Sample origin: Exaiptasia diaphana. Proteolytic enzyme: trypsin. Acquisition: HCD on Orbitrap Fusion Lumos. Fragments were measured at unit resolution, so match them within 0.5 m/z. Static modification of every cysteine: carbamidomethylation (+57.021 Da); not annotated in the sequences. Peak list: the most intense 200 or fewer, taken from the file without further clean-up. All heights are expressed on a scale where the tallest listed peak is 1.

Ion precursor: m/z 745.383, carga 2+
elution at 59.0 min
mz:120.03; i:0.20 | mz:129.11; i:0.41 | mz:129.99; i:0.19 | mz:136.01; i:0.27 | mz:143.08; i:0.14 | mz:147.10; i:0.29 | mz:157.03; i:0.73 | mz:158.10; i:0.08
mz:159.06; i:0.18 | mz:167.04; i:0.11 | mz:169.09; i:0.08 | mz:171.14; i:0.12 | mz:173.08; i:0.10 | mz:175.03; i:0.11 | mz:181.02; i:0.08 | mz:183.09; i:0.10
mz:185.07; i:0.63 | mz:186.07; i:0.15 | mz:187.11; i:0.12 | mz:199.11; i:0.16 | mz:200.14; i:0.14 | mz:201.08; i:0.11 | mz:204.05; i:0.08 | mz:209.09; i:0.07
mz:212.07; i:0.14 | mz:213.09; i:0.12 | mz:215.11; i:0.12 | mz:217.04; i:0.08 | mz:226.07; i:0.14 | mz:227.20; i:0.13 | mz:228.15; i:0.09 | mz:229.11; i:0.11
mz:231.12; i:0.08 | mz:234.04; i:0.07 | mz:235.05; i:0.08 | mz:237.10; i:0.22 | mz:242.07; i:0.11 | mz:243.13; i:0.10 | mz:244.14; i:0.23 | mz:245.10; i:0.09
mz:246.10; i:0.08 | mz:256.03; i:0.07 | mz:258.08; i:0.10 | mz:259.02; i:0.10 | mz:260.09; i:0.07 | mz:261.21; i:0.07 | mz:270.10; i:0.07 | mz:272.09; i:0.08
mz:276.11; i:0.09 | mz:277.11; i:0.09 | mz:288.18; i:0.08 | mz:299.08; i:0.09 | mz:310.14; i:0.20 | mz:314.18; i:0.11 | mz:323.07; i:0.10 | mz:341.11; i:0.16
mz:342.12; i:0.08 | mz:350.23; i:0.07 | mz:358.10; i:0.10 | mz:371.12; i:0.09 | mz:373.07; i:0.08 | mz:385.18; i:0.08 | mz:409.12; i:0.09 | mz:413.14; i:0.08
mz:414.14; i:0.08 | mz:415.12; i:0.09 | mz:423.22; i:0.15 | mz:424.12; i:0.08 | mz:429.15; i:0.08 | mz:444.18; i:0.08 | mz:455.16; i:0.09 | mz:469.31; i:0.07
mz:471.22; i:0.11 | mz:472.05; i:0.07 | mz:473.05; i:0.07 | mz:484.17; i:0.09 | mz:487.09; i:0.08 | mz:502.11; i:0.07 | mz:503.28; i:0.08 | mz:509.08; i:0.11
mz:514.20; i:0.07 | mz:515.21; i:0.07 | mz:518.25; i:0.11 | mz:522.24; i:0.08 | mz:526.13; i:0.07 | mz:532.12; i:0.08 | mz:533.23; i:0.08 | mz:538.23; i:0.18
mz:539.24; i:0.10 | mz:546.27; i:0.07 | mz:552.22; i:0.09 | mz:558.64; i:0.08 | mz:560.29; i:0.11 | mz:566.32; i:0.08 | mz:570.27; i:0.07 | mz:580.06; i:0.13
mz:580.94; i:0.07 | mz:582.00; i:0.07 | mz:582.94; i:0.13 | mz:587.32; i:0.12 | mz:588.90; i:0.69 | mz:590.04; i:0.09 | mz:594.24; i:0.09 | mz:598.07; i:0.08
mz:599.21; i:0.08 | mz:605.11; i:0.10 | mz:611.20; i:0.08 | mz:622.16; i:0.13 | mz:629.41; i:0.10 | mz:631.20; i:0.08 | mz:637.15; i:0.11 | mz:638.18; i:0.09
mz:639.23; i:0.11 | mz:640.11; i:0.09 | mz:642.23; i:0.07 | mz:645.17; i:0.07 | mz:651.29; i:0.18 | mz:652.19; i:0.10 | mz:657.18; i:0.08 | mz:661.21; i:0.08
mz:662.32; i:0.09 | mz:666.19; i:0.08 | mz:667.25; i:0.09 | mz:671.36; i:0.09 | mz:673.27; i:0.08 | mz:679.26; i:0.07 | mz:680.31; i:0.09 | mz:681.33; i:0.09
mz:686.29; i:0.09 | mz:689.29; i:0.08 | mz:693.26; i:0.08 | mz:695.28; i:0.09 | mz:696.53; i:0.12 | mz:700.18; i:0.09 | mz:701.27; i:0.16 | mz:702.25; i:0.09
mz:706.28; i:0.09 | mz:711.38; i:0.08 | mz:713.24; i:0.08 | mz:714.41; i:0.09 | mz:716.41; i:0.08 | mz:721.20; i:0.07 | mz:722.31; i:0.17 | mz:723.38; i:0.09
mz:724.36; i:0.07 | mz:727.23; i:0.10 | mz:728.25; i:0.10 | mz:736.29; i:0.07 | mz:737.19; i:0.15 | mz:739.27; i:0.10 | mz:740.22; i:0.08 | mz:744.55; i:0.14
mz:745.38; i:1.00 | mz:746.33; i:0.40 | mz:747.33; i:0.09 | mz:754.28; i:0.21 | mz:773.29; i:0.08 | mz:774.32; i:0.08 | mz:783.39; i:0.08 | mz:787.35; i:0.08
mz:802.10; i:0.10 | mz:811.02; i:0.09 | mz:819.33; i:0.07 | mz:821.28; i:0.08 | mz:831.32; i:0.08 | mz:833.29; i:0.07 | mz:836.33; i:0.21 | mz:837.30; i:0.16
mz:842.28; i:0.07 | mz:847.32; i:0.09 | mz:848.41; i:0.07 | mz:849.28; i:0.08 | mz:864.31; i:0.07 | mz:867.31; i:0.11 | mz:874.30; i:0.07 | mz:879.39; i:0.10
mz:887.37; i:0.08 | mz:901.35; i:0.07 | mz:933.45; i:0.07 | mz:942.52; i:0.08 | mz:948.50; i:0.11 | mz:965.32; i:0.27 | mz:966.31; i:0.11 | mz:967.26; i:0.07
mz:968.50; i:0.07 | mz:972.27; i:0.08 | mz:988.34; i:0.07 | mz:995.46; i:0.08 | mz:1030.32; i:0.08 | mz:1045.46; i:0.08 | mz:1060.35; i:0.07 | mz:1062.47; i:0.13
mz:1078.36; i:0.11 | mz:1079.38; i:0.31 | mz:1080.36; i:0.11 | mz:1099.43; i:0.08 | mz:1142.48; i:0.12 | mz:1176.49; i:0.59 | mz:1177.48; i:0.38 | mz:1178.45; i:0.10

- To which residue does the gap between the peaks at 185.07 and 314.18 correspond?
  Measured gap 129.11 versus residue mass 129.04: a match to glutamate (E).

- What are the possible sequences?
  AIEPNENALDIYK
Match probability: 0.99

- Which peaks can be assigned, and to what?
  y1-H2O	129.11
immonium Y	136.01
y1	147.10
a2	157.03
b2-H2O	167.04
b2	185.07
y2	310.14
b3	314.18
y3	423.22
y4	538.23
y10 2+	588.90
y5	651.29
y5 M+1	652.19
y6	722.31
y6 M+1	723.38
p-H2O 2+	736.29
b8-H2O	821.28
y7	836.33
y8	965.32
y8 M+1	966.31
y9	1079.38
y9 M+1	1080.36
y10	1176.49
y10 M+1	1177.48

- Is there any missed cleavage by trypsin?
  No missed sites.

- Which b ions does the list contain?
  b2 and b3.